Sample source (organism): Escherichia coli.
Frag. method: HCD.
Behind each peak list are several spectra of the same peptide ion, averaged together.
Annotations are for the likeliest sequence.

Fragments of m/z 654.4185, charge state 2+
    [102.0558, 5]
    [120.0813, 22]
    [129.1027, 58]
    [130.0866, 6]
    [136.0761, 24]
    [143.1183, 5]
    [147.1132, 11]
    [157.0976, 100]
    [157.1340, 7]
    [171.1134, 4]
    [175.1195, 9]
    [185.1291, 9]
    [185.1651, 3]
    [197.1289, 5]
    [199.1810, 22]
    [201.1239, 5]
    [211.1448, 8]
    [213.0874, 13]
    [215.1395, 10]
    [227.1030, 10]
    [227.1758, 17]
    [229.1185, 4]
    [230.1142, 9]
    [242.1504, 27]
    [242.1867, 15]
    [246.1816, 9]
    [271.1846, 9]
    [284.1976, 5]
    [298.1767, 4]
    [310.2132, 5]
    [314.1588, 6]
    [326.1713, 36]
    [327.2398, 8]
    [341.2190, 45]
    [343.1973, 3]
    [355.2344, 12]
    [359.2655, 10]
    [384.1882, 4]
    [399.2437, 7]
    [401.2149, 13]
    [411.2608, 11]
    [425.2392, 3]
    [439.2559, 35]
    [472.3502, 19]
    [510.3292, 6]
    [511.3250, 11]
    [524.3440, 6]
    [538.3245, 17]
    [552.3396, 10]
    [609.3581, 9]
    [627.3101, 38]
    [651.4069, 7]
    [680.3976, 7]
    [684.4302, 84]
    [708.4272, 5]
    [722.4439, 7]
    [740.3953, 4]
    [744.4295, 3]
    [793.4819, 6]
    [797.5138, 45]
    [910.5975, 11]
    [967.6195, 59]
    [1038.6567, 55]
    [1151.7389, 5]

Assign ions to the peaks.
147.1132 = y1 | 246.1816 = y2 | 359.2655 = y3 | 472.3502 = y4 | 684.4302 = y6 | 797.5138 = y7 | 910.5975 = y8 | 967.6195 = y9 | 1038.6567 = y10 | 1151.7389 = y11 | 157.0976 = b1 | 341.2190 = b3 | 511.3250 = b5 | 130.0866 = y1-NH3 | 129.1027 = a1 | 242.1867 = a2 | 143.1183 = int(GI-CO) | 157.1340 = int(IA-CO) | 171.1134 = int(GI) | 185.1291 = int(IA) | 199.1810 = int(IL-CO) | 201.1239 = int(DL-CO) | 211.1448 = int(LP) | 213.0874 = int(PD) | 227.1758 = int(IL) | 229.1185 = int(DL) | 242.1504 = int(IAG) | 284.1976 = int(GIL) | 326.1713 = int(LPD) | 355.2344 = int(IAGI) | 439.2559 = int(ILPD) | 538.3245 = int(PDLLV)

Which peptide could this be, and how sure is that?
(carb)-LIAGILPDLLVK, 99%

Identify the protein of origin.
Bifunctional protein HldE (hldE, P76658), residues 420 to 431.

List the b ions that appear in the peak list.
b1, b3 and b5.

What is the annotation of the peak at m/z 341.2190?
That peak, m/z 341.2190, is b3: the first 3 residues (LIA), charge 1+.